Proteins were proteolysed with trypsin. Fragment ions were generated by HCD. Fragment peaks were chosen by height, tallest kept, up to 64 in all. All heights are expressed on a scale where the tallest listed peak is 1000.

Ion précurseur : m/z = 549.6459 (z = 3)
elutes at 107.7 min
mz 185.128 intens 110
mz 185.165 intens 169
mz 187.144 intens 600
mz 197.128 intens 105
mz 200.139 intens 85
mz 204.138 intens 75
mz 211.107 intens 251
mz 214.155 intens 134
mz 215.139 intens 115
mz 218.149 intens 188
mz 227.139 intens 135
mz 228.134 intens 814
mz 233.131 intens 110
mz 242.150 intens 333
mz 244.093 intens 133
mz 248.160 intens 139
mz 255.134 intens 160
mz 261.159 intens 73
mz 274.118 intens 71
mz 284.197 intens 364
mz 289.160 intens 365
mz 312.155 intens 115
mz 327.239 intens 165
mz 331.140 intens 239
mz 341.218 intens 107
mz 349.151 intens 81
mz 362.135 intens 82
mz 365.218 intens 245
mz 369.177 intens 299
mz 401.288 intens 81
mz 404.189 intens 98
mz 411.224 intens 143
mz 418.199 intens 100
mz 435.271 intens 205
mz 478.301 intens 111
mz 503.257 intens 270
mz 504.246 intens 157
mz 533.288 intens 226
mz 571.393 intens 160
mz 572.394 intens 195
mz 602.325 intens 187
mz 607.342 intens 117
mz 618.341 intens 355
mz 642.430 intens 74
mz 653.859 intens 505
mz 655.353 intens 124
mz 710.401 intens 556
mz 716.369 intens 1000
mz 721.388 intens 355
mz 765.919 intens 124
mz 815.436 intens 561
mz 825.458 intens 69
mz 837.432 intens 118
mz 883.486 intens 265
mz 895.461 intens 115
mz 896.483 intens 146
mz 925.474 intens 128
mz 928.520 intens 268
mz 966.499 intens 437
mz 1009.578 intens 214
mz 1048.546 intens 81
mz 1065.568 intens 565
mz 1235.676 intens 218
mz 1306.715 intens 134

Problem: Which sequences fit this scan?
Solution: VQLAGIVANRVDYTK
Chance of being right: 99%

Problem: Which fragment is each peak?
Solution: a2 = 200.139, b2-NH3 = 211.107, b2 = 228.134, LAG internal = 242.150, y2 = 248.160, b3 = 341.218, y3 = 411.224, y9++ = 533.288, y11++ = 618.341, y12++ = 653.859, y13++ = 710.401, y14-NH3++ = 765.919, y7 = 895.461, y8 = 966.499, y9-NH3 = 1048.546, y9 = 1065.568, y11 = 1235.676, y12 = 1306.715
Probably mixed in: GILVNVVDNR, 2+, precursor 549.82. Ions: b3 = 284.197, y2 = 289.160, y3 = 404.189, y4 = 503.257, y5 = 602.325, y6 = 716.369, y7 = 815.436, y8 = 928.520